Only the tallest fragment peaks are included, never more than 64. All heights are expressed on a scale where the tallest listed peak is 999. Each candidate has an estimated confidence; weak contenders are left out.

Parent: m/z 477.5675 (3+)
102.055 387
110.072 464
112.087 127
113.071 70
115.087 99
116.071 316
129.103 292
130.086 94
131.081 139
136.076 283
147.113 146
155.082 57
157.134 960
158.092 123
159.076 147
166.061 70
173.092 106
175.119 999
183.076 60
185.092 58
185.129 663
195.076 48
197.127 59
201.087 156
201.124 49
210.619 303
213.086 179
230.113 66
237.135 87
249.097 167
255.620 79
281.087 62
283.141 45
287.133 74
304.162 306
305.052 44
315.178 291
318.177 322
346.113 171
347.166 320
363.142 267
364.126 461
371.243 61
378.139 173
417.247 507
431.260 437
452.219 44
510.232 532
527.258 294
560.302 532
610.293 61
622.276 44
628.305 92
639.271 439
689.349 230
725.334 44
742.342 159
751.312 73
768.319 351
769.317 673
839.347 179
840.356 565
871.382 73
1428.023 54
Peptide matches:
#1 GTRPDTNEE(me)IER (prob. 0.65)
#2 GTRPDTNEEIE(me)R (prob. 0.20)
These differ only in where the modification sits.
Neutral mass: 1429.681 Da
Fragment matches, assuming the first:
m/z 102.055: imm. E
m/z 112.087: imm. R-NH3
m/z 131.081: a2
m/z 158.092: b3²⁺
m/z 159.076: b2
m/z 175.119: y1
m/z 255.620: b5-NH3²⁺
m/z 287.133: y2-NH3
m/z 304.162: y2
m/z 315.178: b3
m/z 417.247: y3
m/z 510.232: y8²⁺
m/z 527.258: b5
m/z 560.302: y4
m/z 610.293: b6-H2O
m/z 628.305: b6
m/z 689.349: y5
m/z 725.334: b7-NH3
m/z 742.342: b7
m/z 871.382: b8

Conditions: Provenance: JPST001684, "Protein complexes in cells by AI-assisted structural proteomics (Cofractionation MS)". The sample originates from Bacillus subtilis subsp. subtilis str. 168. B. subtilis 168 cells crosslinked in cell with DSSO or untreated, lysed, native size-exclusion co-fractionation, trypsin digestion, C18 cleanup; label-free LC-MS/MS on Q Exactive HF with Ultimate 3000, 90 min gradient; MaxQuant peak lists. Conditions of this sample: strain: 168. Protein digestion was performed with trypsin.